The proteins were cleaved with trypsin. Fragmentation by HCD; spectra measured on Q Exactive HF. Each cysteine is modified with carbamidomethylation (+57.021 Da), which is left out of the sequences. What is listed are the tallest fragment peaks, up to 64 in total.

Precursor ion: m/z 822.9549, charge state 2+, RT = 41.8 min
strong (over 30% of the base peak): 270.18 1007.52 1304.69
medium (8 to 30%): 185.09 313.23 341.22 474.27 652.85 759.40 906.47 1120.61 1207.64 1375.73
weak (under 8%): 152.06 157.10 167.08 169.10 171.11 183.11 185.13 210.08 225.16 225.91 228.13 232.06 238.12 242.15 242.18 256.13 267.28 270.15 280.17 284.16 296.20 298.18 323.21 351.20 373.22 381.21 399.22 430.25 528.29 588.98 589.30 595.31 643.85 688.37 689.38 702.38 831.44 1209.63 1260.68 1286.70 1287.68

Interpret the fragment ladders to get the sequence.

For precursor m/z 822.9549 and charge 2+: neutral mass 1643.895 Da.

y ladder (C-terminus first), start = water + proton (19.018):
y ion 373.22: +354.20 = an unassigned stretch
y ion 474.27: +101.05 = T
y ion 589.30: +115.03 = D
y ion 702.38: +113.08 = L/I
y ion 759.40: +57.02 = G
y ion 906.47: +147.07 = F
y ion 1007.52: +101.05 = T
y ion 1120.61: +113.09 = L/I
y ion 1207.64: +87.03 = S
y ion 1304.69: +97.05 = P
y ion 1375.73: +71.04 = A
MH+ minus the last y ion: 269.17 = a gap, perhaps L/I + R

b fragments, read from the N-terminus, starting with one proton (1.007):
b ion 157.10: +156.09 = a gap, perhaps R, or G + V
b ion 270.18: +113.08 = L/I
b ion 341.22: +71.04 = A

Partial sequence: <gap 156.09>LAPSLTFGLDT<gap 354.20>. L is written for L/I.

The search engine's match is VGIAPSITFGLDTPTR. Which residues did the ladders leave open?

156.09 Da is VG, whose residues add up to 156.090.
354.20 Da is PTR, whose residues add up to 354.202.
The peptide's calculated mass is 1643.888 Da.

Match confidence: confident
Explained peaks:
* 1304.69 = y12
* 1007.52 = y9
* 270.18 = b3
* 474.27 = y4
* 906.47 = y8
* 759.40 = y7
* 652.85 = y12++
* 1207.64 = y11
* 341.22 = b4
* 313.23 = a4
* 1375.73 = y13
* 1120.61 = y10
* 185.09 = int. PS
* 242.15 = int. GIA
* 589.30 = y5
* 688.37 = y13++
* 171.11 = int. GI
* 298.18 = int. PSI
* 280.17 = int. PSI-H2O
* 373.22 = y3
* 157.10 = b2
* 702.38 = y6
* 185.13 = int. IA
* 256.13 = int. APS
* 167.08 = int. PS-H2O
* 643.85 = y12-H2O++
* 595.31 = y11-H2O++
* 399.22 = int. PSIT
* 169.10 = int. AP
* 238.12 = int. APS-H2O
* 323.21 = b4-H2O